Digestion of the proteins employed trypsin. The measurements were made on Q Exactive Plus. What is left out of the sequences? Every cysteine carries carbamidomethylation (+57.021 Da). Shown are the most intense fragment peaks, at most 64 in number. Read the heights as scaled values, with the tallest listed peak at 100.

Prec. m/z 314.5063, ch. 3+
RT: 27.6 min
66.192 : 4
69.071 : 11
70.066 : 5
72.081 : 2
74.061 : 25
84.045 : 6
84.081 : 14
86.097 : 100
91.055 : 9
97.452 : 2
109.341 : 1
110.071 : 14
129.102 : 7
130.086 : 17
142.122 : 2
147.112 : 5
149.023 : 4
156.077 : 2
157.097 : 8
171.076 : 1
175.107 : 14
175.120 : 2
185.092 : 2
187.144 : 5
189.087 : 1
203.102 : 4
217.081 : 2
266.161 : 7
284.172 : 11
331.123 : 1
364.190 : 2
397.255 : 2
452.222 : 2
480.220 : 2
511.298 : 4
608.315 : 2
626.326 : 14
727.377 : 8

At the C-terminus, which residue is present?
Lysine, i.e. K.

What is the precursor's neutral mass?
940.497 Da, obtained as 3 × (m/z − 1.00728).

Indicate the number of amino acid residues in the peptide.
8 amino acid residues.

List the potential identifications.
ITTDNLHK
ID confidence: 0.99

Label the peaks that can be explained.
86.097 → imm(L/I)
74.061 → y1++
130.086 → y1-NH3+
626.326 → y5+
84.081 → imm(K-NH3)
110.071 → imm(H)
175.107 → TT-CO internal
284.172 → y2+
727.377 → y6+
129.102 → y1-H2O+
266.161 → y2-H2O+
147.112 → y1+
187.144 → a2+
203.102 → TT internal
511.298 → y4+
608.315 → y5-H2O+
480.220 → DNLH internal
217.081 → TD internal
185.092 → TT-H2O internal
397.255 → y3+
364.190 → y6++
189.087 → TD-CO internal
331.123 → TDN internal

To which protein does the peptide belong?
Ribonucleoside-diphosphate reductase (PBANKA_0611600, A0A509AGN9), residues 121 to 128.

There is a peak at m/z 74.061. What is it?
Peak m/z 74.061 -> y1++: the last residue (K), charge 2+.